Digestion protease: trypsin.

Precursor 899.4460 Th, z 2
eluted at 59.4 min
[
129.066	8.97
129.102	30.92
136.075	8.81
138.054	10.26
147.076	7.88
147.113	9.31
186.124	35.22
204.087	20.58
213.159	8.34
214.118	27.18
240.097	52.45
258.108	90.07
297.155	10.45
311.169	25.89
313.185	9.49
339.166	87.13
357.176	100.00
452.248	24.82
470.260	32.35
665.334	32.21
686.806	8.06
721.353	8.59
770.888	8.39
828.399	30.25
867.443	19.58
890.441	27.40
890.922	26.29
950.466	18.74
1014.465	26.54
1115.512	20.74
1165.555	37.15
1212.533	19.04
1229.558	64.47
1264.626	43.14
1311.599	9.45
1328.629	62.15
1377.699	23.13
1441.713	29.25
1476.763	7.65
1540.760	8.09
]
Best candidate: EQVIVNTWYGGEM[Oxidation]KK
How sure: very strong
Error: +0.4 ppm | Cleavages seen: 9 of 14
Ions assigned:
ion	m/z
y1	147.113
y6	665.334
y7	828.399
y8	1014.465
y9	1115.512
y10	1229.558
y11	1328.629
y12	1441.713
y12^2+	721.353
y13	1540.760
y13^2+	770.888
b2	258.108
b3	357.176
b4	470.260
y1-H2O	129.102
y8-CH4SO	950.466
y10-CH4SO	1165.555
y10-NH3	1212.533
y11-CH4SO	1264.626
y11-NH3	1311.599
b2-H2O	240.097
b3-H2O	339.166
b4-H2O	452.248
precursor-CH4SO^2+	867.443
precursor-H2O^2+	890.441
precursor-NH3^2+	890.922
int. VN-CO	186.124
int. VI	213.159
int. VN	214.118
Y immonium	136.075